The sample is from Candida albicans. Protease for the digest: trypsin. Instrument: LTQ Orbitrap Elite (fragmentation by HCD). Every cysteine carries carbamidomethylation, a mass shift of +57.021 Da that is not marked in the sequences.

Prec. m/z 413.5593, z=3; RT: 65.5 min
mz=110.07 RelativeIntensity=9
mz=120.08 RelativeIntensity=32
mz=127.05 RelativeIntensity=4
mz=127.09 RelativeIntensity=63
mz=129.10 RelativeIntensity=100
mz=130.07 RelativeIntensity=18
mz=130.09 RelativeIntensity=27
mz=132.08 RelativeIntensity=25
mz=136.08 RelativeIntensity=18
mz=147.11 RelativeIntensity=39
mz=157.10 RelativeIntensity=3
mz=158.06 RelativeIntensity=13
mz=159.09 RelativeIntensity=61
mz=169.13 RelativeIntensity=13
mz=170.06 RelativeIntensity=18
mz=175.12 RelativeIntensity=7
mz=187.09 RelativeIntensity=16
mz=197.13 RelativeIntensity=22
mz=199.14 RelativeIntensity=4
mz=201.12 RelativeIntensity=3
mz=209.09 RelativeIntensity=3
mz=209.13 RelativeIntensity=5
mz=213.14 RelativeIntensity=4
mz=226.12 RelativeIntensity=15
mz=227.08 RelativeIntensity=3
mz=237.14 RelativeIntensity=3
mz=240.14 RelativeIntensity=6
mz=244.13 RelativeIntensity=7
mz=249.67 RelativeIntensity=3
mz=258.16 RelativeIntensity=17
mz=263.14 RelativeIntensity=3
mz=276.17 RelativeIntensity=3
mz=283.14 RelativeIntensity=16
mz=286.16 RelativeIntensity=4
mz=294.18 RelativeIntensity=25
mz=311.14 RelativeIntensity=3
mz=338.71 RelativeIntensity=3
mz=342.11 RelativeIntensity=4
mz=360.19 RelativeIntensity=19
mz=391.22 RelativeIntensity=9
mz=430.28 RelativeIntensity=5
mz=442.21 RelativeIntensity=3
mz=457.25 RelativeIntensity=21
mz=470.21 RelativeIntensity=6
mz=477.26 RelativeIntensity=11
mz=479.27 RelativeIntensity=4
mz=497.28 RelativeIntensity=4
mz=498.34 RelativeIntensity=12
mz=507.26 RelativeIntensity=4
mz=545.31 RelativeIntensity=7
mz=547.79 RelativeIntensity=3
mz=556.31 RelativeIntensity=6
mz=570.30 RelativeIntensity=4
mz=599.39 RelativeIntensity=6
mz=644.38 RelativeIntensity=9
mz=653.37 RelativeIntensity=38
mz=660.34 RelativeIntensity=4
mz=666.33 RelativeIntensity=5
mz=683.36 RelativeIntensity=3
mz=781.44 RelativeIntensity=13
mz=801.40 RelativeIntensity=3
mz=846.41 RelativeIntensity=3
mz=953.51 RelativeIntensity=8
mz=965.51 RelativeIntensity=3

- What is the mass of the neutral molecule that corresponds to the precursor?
  With 1.00728 as the proton mass, (m/z − 1.00728) × 3 = 1237.656 Da.

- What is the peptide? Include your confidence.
  VWGDKPVYFK, probability 99%

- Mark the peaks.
  120.08 = immonium F | 129.10 = y1-H2O+ | 130.09 = y1-NH3+ | 136.08 = immonium Y | 147.11 = y1+ | 159.09 = immonium W | 258.16 = a2+ | 276.17 = y2-H2O+ | 286.16 = b2+ | 294.18 = y2+ | 360.19 = int(PVY) | 457.25 = y3+ | 477.26 = y8++ | 507.26 = int(PVYF) | 556.31 = y4+ | 570.30 = y9++ | 653.37 = y5+ | 666.33 = b6-NH3+ | 683.36 = b6+ | 953.51 = y8+
Likely also present: VGSLVHVDAALR (3+, m/z 412.91): 157.10 = b2+ | 175.12 = y1+ | 244.13 = b3+ | 430.28 = y4+ | 545.31 = y5+ | 644.38 = y6+